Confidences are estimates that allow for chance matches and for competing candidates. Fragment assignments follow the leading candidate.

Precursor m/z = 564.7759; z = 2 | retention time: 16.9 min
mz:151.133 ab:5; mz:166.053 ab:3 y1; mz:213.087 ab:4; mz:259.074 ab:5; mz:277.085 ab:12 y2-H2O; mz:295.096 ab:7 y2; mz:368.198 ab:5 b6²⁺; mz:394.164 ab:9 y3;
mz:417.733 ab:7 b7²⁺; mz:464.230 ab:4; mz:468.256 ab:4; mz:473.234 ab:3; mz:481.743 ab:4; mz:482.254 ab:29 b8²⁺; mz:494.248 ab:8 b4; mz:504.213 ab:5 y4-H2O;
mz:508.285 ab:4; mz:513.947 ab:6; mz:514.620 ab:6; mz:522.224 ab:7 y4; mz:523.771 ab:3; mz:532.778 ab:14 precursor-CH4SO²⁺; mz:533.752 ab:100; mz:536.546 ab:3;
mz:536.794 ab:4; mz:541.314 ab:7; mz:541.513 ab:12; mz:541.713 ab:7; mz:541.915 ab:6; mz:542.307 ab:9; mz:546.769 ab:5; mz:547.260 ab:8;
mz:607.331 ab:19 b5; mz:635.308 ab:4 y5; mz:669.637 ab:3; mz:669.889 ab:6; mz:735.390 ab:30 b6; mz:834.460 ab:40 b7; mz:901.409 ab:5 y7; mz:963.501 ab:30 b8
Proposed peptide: ARHELQVEM[+15.9949]
Probability correct: 99%
Lower-ranked matches: -
Chemical formula: C46H77N15O16S
Theoretical neutral mass: 1127.5393 Da
Bonds covered: 6 of 8
Protein match: Protein diaphanous homolog 1 (DIAPH1, O60610)
Protein positions: 494-502
Organism: Homo sapiens
Residues the ladder does not order: A1-R2, H3-E4

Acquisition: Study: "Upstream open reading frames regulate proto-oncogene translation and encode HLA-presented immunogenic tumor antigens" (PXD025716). Taxon: Homo sapiens. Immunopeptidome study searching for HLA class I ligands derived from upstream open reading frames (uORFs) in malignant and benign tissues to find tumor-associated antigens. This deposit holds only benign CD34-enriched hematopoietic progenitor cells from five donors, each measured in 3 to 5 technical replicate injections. Experimental condition: material: CD34-enriched hematopoietic progenitor cells from mobilized blood; clinical group: benign (no hematological malignancy); extract: HLA class I peptides (W6/32 immunoaffinity); method: nano-LC-MS/MS, Orbitrap Fusion Lumos, CID, positive. No protease step here; the peptides were measured undigested. The fragmentation method was CID.